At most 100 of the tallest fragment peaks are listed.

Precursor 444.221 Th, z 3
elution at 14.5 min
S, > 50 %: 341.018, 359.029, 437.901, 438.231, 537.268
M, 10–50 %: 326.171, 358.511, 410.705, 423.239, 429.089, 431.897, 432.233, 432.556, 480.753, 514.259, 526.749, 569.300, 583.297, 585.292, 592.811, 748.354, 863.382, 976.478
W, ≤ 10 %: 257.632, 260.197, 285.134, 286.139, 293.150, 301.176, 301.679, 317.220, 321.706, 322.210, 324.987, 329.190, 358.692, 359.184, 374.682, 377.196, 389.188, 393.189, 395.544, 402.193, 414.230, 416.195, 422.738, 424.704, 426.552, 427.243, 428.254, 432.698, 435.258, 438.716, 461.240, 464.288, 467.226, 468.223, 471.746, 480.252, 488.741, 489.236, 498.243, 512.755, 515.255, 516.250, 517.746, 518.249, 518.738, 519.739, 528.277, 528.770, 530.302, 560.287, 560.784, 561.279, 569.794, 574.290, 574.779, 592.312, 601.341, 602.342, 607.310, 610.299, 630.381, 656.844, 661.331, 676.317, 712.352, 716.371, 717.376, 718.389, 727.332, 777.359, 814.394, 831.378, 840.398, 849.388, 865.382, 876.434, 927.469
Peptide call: EKPIDYAHMAR
Match confidence: probable
Modified residues: none
Elemental formula: C58H91N17O17S
Monoisotopic mass: 1329.6500 Da
Intensity explained: 19%
Cleavages seen: 7 of 10
Measured neutral mass: 1329.641 Da
Peak labels: 377.196 -> y3, 514.259 -> y4, 257.632 -> y4²⁺, 585.292 -> y5, 293.150 -> y5²⁺, 748.354 -> y6, 374.682 -> y6²⁺, 863.382 -> y7, 976.478 -> y8, 488.741 -> y8²⁺, 537.268 -> y9²⁺, 358.511 -> y9³⁺, 359.184 -> y3-H2O, 592.312 -> y10-H2O²⁺
Apparently also in the isolation window: QQLDKDHFGIK (3+), giving 260.197 -> y2, 317.220 -> y3, 464.288 -> y4, 601.341 -> y5, 716.371 -> y6

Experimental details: The specimen is from Myxococcus xanthus DK 1622. Recorded for this sample: strain: DK1622 background; material: cells. Digestion enzyme: trypsin. Tandem mass spectra were obtained on Orbitrap Exploris 480 by means of HCD fragmentation.